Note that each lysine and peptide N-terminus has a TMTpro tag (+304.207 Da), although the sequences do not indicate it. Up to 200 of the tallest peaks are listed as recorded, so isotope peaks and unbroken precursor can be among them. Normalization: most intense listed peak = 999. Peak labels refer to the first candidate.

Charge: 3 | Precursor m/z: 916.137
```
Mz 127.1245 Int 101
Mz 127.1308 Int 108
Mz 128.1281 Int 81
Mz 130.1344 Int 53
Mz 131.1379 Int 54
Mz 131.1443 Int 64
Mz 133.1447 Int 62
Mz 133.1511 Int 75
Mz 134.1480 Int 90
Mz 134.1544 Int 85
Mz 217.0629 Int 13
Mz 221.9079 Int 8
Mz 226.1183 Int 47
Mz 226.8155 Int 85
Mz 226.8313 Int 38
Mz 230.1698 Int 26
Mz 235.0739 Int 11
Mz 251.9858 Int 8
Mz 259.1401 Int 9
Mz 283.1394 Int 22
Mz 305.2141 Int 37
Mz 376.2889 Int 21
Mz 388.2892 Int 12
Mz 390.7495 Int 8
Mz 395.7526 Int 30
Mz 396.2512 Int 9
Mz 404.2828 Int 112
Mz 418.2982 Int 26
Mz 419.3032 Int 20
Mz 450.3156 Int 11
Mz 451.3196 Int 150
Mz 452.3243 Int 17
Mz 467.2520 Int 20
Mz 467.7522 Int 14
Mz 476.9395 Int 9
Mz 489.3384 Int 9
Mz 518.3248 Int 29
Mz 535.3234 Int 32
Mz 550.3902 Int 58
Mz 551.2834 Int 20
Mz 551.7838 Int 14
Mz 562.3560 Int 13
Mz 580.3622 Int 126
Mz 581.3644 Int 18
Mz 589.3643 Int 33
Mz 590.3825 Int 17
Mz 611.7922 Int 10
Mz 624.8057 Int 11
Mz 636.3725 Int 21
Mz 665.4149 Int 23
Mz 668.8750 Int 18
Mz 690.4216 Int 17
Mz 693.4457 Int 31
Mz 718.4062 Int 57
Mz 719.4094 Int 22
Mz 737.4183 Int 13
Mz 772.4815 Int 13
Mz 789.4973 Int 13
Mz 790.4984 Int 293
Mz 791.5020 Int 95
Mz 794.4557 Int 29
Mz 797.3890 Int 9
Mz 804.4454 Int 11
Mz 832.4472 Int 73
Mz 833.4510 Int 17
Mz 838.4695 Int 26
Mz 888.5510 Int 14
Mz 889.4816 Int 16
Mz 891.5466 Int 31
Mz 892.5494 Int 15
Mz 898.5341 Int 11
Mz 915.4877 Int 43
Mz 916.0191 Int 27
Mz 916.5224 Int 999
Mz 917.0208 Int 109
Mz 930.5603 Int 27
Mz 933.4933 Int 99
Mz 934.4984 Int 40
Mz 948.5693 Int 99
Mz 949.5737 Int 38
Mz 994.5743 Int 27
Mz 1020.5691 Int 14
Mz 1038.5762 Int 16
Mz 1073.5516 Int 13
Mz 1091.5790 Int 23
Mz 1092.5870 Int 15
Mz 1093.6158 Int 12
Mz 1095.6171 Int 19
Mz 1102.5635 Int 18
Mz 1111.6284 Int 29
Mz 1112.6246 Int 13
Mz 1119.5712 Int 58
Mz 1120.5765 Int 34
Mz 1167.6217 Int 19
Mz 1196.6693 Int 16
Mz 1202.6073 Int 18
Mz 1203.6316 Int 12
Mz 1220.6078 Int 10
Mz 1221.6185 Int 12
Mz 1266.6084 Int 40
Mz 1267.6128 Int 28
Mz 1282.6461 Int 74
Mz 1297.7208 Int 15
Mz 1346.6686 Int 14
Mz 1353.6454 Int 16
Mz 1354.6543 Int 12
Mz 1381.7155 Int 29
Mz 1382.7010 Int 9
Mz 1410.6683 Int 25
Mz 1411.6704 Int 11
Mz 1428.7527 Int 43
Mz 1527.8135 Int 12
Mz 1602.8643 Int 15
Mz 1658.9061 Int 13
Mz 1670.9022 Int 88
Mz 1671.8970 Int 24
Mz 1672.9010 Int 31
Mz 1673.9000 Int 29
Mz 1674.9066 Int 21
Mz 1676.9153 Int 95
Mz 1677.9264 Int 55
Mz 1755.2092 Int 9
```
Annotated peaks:
reporter 127.1245
reporter 127.1308
reporter 128.1281
reporter 130.1344
reporter 131.1379
reporter 131.1443
reporter 133.1447
reporter 133.1511
reporter 134.1480
reporter 134.1544
int. M[Oxidation]S-H2O 217.0629
int. PQ 226.1183
int. M[Oxidation]S 235.0739
int. GPQ 283.1394
whole tag 305.2141
a1 376.2889
y4++ 395.7526
y4++ 13C 396.2512
b1 404.2828
y1 451.3196
y1 13C 452.3243
b2 518.3248
y2-H2O 562.3560
y2 580.3622
y2 13C 581.3644
b3 589.3643
y9++ 668.8750
y3 693.4457
b4 718.4062
b4 13C 719.4094
y4-H2O 772.4815
y4 790.4984
y4 13C 791.5020
b5 832.4472
b5 13C 833.4510
y5 891.5466
y5 13C 892.5494
y6-H2O 930.5603
b6 933.4933
b6 13C 934.4984
y6 948.5693
y6 13C 949.5737
a7 1091.5790
a7 13C 1092.5870
y7-H2O 1093.6158
y7 1111.6284
y7 13C 1112.6246
b7 1119.5712
b7 13C 1120.5765
b8-CH4SO 1202.6073
b8 1266.6084
b8 13C 1267.6128
b10-CH4SO 1346.6686
b9 1353.6454
b9 13C 1354.6543
b10 1410.6683
b10 13C 1411.6704
Rank 1: VNAENTWM[Oxidation]SGPQYGTPIEK
How sure: 99%
Chemical formula: C109[13C]14H190N26[15N]4O38S | Backbone bonds with an ion: 17 of 18 | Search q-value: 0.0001 | Source protein: Outer membrane protein beta-barrel domain-containing protein (Bd1542, Q6MMT1) | Observed mass: 2745.389 Da
Another precursor seems to contribute: VMTTTSIEDVK, charge 2, m/z 916.52; its peaks: b2 535.3234, y2 550.3902, b3 636.3725, y3 665.4149, b4 737.4183, y4 794.4557, b5 838.4695, y6 994.5743, b7 1038.5762, y7 1095.6171, b8 1167.6217, y8 1196.6693, b9 1282.6461, y9 1297.7208, b10 1381.7155, y10 1428.7527

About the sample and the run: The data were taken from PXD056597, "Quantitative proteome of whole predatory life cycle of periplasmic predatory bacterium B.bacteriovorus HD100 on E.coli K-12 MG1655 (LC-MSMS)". The material is from Bdellovibrio bacteriovorus HD100. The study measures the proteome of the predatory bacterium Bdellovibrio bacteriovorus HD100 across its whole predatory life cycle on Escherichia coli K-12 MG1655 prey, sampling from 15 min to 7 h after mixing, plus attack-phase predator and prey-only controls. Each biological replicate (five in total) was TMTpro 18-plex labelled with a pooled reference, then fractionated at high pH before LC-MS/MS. Experimental condition: strain: HD100 and K-12 MG1655; material: cell pellet; genotype: wild type; medium: Ca/HEPES buffer. Protease: trypsin. Mass spectrometer used: Orbitrap Fusion Lumos.